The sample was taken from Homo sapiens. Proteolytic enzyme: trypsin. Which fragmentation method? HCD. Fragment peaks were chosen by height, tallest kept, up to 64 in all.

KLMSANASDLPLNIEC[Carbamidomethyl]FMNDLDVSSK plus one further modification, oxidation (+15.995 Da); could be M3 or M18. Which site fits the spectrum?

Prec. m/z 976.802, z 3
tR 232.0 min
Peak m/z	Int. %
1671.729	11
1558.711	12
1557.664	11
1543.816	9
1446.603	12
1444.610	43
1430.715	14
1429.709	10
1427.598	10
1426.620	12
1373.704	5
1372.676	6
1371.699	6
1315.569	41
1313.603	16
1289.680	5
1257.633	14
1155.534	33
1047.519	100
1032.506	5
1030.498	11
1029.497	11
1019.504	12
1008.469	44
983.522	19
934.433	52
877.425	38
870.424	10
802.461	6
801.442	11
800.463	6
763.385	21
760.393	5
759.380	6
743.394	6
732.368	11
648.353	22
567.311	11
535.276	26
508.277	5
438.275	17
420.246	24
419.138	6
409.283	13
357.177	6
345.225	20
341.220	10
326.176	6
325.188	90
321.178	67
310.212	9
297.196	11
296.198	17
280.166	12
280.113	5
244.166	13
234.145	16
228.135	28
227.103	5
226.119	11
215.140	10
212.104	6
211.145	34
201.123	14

The fragment evidence, b9 at 934.433, y9 at 1008.469 and b10 at 1047.519, agrees with M3 but not with M18. Result: site M3, KLM[Oxidation]SANASDLPLNIEC[Carbamidomethyl]FMNDLDVSSK.

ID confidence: 0.99
Peak identities:
211.145 → int LP
228.135 → int LN
234.145 → y2
321.178 → y3
325.188 → int PLN
341.220 → int LNI
357.177 → int NIE
420.246 → y4
438.275 → int LPLN
535.276 → y5
567.311 → int PLNIE
648.353 → y6
732.368 → b7
763.385 → y7
877.425 → y8
934.433 → b9
983.522 → b10-CH4SO
1008.469 → y9
1029.497 → b10-H2O
1030.498 → b10-NH3
1047.519 → b10
1155.534 → y10
1315.569 → y11
1371.699 → b13
1426.620 → y12-H2O
1427.598 → y12-NH3
1444.610 → y12
1671.729 → y14